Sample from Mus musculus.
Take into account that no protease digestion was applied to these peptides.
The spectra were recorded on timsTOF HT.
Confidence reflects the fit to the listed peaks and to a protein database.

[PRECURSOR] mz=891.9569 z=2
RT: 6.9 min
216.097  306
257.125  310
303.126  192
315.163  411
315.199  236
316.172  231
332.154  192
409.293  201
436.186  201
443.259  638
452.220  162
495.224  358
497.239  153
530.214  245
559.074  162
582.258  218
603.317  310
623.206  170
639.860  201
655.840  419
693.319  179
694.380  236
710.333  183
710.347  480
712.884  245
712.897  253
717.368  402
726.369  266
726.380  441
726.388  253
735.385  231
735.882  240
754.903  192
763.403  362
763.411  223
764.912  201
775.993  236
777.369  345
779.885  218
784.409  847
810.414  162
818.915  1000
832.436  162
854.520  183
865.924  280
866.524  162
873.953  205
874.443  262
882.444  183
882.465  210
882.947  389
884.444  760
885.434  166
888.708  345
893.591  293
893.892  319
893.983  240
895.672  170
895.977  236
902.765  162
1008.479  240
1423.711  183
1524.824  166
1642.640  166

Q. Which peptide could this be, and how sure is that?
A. SQVKSQSSQLKSYGQQ
Confidence in the match: 99%

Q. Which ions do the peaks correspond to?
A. 216.10 [b2], 257.13 [y2-18], 315.16 [b3], 332.15 [y3], 436.19 [internal SYGQ], 443.26 [b4], 495.22 [y4], 582.26 [y5], 693.32 [y6-17], 710.35 [y6], 717.37 [b13-18^2+], 726.37 [y13-17^2+], 726.38 [b13^2+], 754.90 [b14^2+], 784.41 [y14^2+], 810.41 [b15-17^2+], 818.92 [b15^2+], 882.95 [precursor-18^2+]

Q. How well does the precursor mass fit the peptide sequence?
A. The calculated m/z is 891.9527, so the error is +4.7 ppm.

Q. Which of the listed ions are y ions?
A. y3, y4, y5, y6 and y14.